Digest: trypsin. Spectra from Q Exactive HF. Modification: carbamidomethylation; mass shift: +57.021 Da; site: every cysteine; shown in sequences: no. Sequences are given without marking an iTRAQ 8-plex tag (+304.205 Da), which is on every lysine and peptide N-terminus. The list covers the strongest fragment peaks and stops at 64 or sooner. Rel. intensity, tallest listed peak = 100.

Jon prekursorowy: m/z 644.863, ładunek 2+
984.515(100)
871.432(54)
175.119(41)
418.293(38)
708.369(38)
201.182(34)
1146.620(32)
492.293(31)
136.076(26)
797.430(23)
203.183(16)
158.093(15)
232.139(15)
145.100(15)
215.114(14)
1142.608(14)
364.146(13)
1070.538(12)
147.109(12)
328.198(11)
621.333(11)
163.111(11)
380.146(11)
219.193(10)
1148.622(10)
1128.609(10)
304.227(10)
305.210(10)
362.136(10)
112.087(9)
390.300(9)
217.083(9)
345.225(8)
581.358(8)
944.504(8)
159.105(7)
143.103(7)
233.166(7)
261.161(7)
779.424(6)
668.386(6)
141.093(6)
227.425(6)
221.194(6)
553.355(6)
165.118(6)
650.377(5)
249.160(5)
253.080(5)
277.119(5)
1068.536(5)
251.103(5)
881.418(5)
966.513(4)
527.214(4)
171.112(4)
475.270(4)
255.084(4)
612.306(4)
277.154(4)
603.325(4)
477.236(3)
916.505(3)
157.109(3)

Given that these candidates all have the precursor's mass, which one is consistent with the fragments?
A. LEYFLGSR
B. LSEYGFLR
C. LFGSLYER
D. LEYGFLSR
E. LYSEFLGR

Answer E: LYSEFLGR.

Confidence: 0.99
What each peak is:
Imm-R-NH3: 112.09
Imm-Y: 136.08
y1-H2O: 157.11
y1-NH3: 158.09
int. LG: 171.11
y1: 175.12
y2-NH3: 215.11
int. SE: 217.08
y2: 232.14
int. FL-CO: 233.17
int. YS: 251.10
int. FL: 261.16
int. EF: 277.12
tag ion: 305.21
y3-NH3: 328.20
y3: 345.23
int. YSE-H2O: 362.14
int. YSE: 380.15
a1: 390.30
b1: 418.29
y4-NH3: 475.27
int. SEFL: 477.24
y4: 492.29
int. YSEF: 527.21
a2: 553.36
b2: 581.36
y5-H2O: 603.33
y5: 621.33
b3-H2O: 650.38
b3: 668.39
y6: 708.37
b4-H2O: 779.42
b4: 797.43
y7: 871.43
a5: 916.51
b5: 944.50